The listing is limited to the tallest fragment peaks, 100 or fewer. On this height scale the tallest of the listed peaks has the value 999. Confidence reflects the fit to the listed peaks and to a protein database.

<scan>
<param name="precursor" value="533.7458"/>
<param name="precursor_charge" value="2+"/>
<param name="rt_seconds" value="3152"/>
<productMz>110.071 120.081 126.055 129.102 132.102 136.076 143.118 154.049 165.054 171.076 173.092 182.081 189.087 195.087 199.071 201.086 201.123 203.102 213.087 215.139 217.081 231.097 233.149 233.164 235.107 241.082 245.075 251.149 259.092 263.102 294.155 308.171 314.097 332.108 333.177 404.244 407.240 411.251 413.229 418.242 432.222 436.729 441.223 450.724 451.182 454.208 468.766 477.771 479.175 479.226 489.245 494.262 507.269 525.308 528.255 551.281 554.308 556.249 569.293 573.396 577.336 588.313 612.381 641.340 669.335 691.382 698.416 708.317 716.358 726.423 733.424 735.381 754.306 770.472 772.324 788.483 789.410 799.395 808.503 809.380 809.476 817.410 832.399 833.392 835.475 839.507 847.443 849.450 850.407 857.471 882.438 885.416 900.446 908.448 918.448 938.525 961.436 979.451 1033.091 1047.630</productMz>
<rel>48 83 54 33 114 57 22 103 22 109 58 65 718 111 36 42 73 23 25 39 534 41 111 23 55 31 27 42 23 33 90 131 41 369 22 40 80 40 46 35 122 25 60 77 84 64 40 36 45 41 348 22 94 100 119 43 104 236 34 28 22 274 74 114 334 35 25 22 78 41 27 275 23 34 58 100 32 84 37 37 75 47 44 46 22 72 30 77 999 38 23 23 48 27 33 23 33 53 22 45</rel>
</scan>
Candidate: SEDFVGHLY [0.99]
Modified residues: none | Share of listed intensity explained: 56% | From protein: F-box only protein 8 (FBXO8, Q9NRD0)
Annotated peaks: {"imm. H": 110.071, "imm. F": 120.081, "imm. Y": 136.076, "y1+": 182.081, "a2+": 189.087, "int. GH": 195.087, "b2-H2O+": 199.071, "b2+": 217.081, "int. DF-CO": 235.107, "int. ED": 245.075, "int. HL": 251.149, "int. DF": 263.102, "int. VGH": 294.155, "int. GHL": 308.171, "b3-H2O+": 314.097, "b3+": 332.108, "int. VGHL": 407.240, "y3+": 432.222, "int. FVGH": 441.223, "a4+": 451.182, "b4+": 479.175, "y4+": 489.245, "y5+": 588.313, "y6+": 735.381, "b7-H2O+": 754.306, "b7+": 772.324, "y7-H2O+": 832.399, "y7+": 850.407, "b8+": 885.416, "y8-H2O+": 961.436, "y8+": 979.451}

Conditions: Origin (species): Homo sapiens. Experimental condition: strain: C8166; material: T cell line cells; treatment: HIV-1 IIIB infection; extract: HLA class I-bound peptides (W6/32 immunoprecipitation). Enzyme field: none; sample not digested. The peptides were measured on Orbitrap Fusion Lumos.